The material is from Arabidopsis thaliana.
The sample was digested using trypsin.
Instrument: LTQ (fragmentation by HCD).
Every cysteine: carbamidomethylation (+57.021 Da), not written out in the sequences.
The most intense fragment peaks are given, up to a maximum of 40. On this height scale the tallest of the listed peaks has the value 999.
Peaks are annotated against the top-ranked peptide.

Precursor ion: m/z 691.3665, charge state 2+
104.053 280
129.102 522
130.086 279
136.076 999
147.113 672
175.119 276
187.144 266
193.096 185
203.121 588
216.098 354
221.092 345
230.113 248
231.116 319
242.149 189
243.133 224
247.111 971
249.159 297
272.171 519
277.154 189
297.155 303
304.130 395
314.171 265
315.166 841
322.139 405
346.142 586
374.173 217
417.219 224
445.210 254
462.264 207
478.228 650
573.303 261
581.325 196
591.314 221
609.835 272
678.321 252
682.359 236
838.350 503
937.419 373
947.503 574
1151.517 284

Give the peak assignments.
| m/z | ion |
|---|---|
| 147.113 | y1 |
| 947.503 | y8 |
| 581.325 | y10++ |
| 609.835 | y11++ |
| 221.092 | b2 |
| 322.139 | b3 |
| 129.102 | y1-H2O |
| 130.086 | y1-NH3 |
| 304.130 | b3-H2O |
| 193.096 | a2 |
| 682.359 | precursor-H2O++ |
| 136.076 | immonium Y |

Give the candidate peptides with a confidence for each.
YGTIDELKDTVK
Confidence: 99%

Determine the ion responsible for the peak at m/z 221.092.
m/z 221.092 is assigned as b2, that is, the first 2 residues (YG), charge 1+.